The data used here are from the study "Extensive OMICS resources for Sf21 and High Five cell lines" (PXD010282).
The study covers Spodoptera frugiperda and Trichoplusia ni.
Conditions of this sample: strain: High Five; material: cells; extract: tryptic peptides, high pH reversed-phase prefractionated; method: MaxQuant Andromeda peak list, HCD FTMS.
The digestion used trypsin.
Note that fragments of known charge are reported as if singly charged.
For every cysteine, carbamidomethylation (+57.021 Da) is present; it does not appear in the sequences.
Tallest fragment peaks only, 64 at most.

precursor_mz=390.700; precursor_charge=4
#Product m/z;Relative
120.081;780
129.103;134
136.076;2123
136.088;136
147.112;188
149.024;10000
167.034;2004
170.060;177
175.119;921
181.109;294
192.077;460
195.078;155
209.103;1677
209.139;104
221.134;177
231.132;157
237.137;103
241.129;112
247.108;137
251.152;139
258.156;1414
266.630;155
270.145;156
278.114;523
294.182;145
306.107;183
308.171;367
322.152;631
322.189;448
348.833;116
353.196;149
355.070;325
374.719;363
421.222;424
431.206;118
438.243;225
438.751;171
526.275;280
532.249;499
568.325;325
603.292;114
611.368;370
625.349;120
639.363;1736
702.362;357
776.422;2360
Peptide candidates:
1) AHIFGLHVAEYM(ox)R - high
Molecular formula: C71H106N20O18S
Matched intensity: 44%
Stretches of unproven order: A1-H2, F4-G5, A9-Y11
Matched peaks: {"b7": 776.422, "Imm-Y": 136.076, "b6": 639.363, "b2": 209.103, "y2-64": 258.156, "y1": 175.119, "Imm-F": 120.081, "y2": 322.152, "b3": 322.189, "y3-64": 421.222, "a6": 611.368, "int GLH": 308.171, "a2": 181.109, "b5": 526.275, "b8^2": 438.243}